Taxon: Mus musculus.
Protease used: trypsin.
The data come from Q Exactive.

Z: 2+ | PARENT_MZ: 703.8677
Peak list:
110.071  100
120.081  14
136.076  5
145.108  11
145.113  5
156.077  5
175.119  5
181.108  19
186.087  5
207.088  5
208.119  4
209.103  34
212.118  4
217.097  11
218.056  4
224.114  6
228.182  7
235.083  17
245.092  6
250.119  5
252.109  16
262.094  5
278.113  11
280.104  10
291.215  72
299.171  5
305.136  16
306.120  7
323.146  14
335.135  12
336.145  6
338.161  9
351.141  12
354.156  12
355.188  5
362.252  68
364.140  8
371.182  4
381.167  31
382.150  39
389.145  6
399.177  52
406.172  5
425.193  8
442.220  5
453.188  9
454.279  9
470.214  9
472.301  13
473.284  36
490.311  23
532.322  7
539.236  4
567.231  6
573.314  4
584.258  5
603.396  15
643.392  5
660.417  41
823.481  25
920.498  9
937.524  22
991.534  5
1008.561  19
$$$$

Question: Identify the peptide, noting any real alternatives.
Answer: FNHANYGLQAK[iTRAQ4plex], confident, 99%

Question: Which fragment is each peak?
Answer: imm. H 110.071 | imm. F 120.081 | imm. Y 136.076 | whole tag 145.108 | int. HA-CO 181.108 | int. AN 186.087 | int. HA 209.103 | int. NH-CO 224.114 | b2-NH3 245.092 | int. NY-CO 250.119 | int. NH 252.109 | int. NY 278.113 | y1 291.215 | int. GLQ 299.171 | int. NHA 323.146 | int. NYG 335.135 | y2 362.252 | a3 371.182 | b3-H2O 381.167 | b3-NH3 382.150 | b3 399.177 | int. ANYG 406.172 | a4 442.220 | b4-NH3 453.188 | b4 470.214 | y3-H2O 472.301 | y3-NH3 473.284 | y3 490.311 | b5-NH3 567.231 | y9²⁺ 573.314 | b5 584.258 | y4 603.396 | y5-NH3 643.392 | y5 660.417 | y6 823.481 | y7-NH3 920.498 | y7 937.524 | y8-NH3 991.534 | y8 1008.561